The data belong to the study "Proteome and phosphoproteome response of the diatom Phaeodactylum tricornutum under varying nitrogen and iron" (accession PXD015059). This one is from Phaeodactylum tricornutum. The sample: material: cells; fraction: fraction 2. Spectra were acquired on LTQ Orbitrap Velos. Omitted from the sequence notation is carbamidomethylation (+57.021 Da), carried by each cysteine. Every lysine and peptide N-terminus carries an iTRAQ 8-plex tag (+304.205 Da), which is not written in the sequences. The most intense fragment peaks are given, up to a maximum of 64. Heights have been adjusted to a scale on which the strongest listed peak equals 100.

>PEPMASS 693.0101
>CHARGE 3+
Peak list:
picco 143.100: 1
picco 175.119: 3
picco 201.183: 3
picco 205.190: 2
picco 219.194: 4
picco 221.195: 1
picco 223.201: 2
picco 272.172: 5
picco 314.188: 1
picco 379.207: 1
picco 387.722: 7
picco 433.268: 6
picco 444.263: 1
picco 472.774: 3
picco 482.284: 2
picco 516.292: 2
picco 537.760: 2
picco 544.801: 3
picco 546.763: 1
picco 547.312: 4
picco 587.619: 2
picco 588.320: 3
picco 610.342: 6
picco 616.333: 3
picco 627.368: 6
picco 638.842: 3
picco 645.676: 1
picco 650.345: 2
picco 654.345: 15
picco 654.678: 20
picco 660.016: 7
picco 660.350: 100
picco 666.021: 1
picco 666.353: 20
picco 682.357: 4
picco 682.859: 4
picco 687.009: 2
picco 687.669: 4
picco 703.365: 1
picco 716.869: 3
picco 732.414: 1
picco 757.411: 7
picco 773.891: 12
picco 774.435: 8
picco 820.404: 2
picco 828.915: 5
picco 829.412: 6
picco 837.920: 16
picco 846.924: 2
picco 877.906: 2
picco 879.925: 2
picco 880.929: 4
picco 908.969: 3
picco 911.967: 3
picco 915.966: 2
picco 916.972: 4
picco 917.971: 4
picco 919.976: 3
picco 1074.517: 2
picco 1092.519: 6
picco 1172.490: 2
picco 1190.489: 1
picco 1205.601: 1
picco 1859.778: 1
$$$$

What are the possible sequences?
QNS[+79.9663]STSGSGIFGAARPR - 0.95 or QNSS[+79.9663]TSGSGIFGAARPR - 0.05
Positional isomers that this scan does not fully resolve.

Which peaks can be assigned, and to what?
mz,ion
175.119,y1
272.172,y2
627.368,y6
314.188,y6++
774.435,y7
387.722,y7++
444.263,y8++
472.774,y9++
516.292,y10++
544.801,y11++
588.320,y12++
638.842,y13++
682.357,y14++
433.268,b1
547.312,b2
1190.489,b9
482.284,y4-NH3
610.342,y6-NH3
757.411,y7-NH3
379.207,y7-NH3++
716.869,y15-H3PO4++
773.891,y16-H3PO4++
616.333,b3-H3PO4
703.365,b4-H3PO4
1092.519,b9-H3PO4
1172.490,b9-H2O
1205.601,b10-H3PO4
660.350,parent-H3PO4+++
687.009,parent-H2O+++
682.859,y14++ iso1

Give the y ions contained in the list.
y1, y2, y6, y7, y8, y9, y10, y11, y12, y13 and y14.

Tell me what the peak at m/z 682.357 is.
m/z 682.357 is due to y14++, that is, the last 14 residues (STSGSGIFGAARPR), charge 2+.

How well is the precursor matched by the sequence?
The theoretical m/z is 693.0092, which gives an error of +1.4 ppm.